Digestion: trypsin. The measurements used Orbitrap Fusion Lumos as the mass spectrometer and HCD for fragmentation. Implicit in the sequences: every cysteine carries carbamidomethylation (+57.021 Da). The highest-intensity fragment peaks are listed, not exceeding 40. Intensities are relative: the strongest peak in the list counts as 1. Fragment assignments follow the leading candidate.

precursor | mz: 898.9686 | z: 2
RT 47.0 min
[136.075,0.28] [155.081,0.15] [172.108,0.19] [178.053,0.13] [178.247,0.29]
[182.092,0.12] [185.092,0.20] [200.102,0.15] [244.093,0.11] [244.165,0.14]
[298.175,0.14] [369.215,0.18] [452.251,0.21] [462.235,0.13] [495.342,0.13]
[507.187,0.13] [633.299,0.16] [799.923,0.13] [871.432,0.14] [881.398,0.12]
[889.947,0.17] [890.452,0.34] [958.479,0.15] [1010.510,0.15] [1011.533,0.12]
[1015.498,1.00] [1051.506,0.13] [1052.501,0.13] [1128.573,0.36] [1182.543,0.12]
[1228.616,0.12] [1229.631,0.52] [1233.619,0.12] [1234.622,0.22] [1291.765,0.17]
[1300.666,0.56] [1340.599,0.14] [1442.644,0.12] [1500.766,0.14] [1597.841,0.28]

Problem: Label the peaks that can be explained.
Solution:
* 172.108 = a2
* 182.092 = b2-H2O
* 185.092 = internal PS
* 200.102 = b2
* 298.175 = internal PSI
* 369.215 = internal APSI
* 495.342 = y4
* 871.432 = y7
* 889.947 = p-H2O^2
* 890.452 = p-NH3^2
* 958.479 = y8
* 1010.510 = b11-NH3
* 1015.498 = y9
* 1128.573 = y10
* 1229.631 = y11
* 1300.666 = y12
* 1500.766 = y14
* 1597.841 = y15

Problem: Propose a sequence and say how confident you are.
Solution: QAPSIATIGSTCDLNLK(+8.01)
Match probability: 0.99

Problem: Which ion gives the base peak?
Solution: The ion y9 accounts for m/z 1015.498: the last 9 residues (GSTCDLNLK), charge 1+.